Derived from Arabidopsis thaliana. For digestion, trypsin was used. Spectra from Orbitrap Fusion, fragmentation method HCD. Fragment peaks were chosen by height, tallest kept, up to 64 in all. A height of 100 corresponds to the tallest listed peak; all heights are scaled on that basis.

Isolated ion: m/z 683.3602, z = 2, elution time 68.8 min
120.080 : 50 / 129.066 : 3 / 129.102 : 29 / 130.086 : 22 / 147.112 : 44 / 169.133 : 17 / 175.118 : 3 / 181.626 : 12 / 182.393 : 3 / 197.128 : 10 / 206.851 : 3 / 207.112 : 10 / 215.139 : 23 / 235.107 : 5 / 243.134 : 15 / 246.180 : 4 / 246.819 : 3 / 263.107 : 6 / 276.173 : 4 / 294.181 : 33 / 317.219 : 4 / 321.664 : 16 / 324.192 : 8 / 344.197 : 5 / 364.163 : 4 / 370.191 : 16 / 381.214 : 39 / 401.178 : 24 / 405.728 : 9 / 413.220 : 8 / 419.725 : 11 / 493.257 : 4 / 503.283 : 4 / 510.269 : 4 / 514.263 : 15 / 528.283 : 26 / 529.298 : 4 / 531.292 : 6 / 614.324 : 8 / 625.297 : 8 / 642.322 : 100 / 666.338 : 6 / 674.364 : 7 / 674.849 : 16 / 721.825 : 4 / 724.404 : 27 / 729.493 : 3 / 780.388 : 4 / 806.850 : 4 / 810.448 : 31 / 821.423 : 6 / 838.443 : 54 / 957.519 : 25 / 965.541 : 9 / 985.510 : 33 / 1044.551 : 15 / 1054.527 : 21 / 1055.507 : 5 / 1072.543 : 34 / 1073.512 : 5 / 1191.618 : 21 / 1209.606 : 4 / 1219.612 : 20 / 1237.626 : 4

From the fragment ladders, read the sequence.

The neutral mass is 1364.706 Da for the 2+ precursor at m/z 683.3602.

y ladder as read from the C-terminus, with water plus a proton (19.018) as the base:
y1 147.112: +128.094 = K
y2 294.181: +147.069 = F
y3 381.214: +87.033 = S
y4 528.283: +147.069 = F
y6 724.404: +196.121 = perhaps P + V (order unknown)
y8 965.541: +241.137 = perhaps L/I + Q (order unknown)
y10 1209.606: +244.065 = perhaps D + E (order unknown)
The gap from the last y ion to the whole peptide (MH+) is 156.11, which corresponds to R

b series, read from the N-terminus, beginning at a proton (1.007):
b 401.178: +400.171 = an unread stretch
b 514.263: +113.085 = L/I
b 642.322: +128.059 = Q
b 838.443: +196.121 = perhaps P + V (order unknown)
b 985.510: +147.067 = F
b 1072.543: +87.033 = S
b 1219.612: +147.069 = F
From the last b ion up to MH+ less water: 128.09 = K

Partial sequence: R[244.065]LQ[196.121]FSFK. Each L may be isoleucine.

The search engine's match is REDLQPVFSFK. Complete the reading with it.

244.065 = ED (calculated 244.070)
196.121 = PV (calculated 196.121)
Whole peptide: calculated 1364.709 Da, measured 1364.706.

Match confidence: almost certain
Assigned peaks: 120.080 (immonium F) | 129.102 (y1-H2O) | 130.086 (y1-NH3) | 147.112 (y1) | 169.133 (internal PV-CO) | 197.128 (internal PV) | 207.112 (internal FS-CO) | 235.107 (internal FS) | 276.173 (y2-H2O) | 294.181 (y2) | 321.664 (b5++) | 344.197 (internal PVF) | 370.191 (b6++) | 381.214 (y3) | 401.178 (b3) | 419.725 (b7++) | 493.257 (b8++) | 510.269 (y4-H2O) | 514.263 (b4) | 528.283 (y4) | 614.324 (a5) | 625.297 (b5-NH3) | 642.322 (b5) | 674.364 (p-H2O++) | 674.849 (p-NH3++) | 724.404 (y6) | 810.448 (a7) | 821.423 (b7-NH3) | 838.443 (b7) | 957.519 (a8) | 965.541 (y8) | 985.510 (b8) | 1044.551 (a9) | 1054.527 (b9-H2O) | 1055.507 (b9-NH3) | 1072.543 (b9) | 1191.618 (a10) | 1209.606 (y10) | 1219.612 (b10)